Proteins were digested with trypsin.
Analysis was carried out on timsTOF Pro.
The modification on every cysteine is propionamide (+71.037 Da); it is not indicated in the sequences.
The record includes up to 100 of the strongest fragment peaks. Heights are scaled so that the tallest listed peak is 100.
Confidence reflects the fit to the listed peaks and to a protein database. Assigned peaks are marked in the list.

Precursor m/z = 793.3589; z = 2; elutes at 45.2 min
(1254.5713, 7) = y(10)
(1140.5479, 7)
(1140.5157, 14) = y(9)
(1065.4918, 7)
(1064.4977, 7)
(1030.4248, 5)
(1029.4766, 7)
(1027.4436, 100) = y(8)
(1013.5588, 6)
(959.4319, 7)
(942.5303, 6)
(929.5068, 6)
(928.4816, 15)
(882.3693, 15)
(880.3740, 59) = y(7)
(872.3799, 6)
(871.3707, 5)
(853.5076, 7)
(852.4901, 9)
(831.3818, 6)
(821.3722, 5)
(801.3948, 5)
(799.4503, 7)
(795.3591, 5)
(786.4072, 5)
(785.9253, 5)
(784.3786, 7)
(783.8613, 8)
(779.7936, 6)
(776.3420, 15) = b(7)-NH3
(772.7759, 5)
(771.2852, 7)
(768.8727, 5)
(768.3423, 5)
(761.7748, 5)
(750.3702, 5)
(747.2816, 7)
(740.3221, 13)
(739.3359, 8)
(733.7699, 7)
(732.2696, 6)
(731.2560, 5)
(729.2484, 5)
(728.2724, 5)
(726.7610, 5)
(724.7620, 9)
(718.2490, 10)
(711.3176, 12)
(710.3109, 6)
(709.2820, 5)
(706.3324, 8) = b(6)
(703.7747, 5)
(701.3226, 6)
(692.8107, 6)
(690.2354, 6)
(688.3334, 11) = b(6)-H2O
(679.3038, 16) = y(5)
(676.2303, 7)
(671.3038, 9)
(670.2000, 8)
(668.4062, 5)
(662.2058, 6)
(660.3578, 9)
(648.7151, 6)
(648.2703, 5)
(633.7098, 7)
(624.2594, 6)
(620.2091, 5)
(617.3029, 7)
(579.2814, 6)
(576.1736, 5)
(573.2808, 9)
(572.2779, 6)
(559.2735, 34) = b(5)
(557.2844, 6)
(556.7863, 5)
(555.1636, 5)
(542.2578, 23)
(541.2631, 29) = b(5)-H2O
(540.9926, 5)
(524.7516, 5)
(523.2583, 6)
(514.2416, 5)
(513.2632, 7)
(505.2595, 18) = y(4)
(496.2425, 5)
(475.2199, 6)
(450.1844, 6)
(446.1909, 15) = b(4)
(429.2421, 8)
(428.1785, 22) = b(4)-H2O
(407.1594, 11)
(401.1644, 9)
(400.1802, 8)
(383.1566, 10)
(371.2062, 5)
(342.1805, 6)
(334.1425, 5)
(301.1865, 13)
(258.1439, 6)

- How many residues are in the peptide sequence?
  Number of residues: 13.

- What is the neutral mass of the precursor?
  Using (m/z − 1.00728) × 2, the mass is 1584.703 Da.

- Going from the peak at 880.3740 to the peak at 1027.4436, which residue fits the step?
  For a gap of 147.0696, the match is phenylalanine (F), with residue mass 147.0684.

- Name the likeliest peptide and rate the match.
  ETTNIFSNCGCVR
Match confidence: confident

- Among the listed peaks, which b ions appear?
  b4, b5 and b6.

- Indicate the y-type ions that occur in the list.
  y4, y5, y7, y8, y9 and y10.

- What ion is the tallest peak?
  Assignment for m/z 1027.4436: y(8), i.e. the last 8 residues (FSNCGCVR), charge 1+.

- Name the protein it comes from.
  Ataxin-10 (ATXN10, Q9UBB4), residues 346 to 358.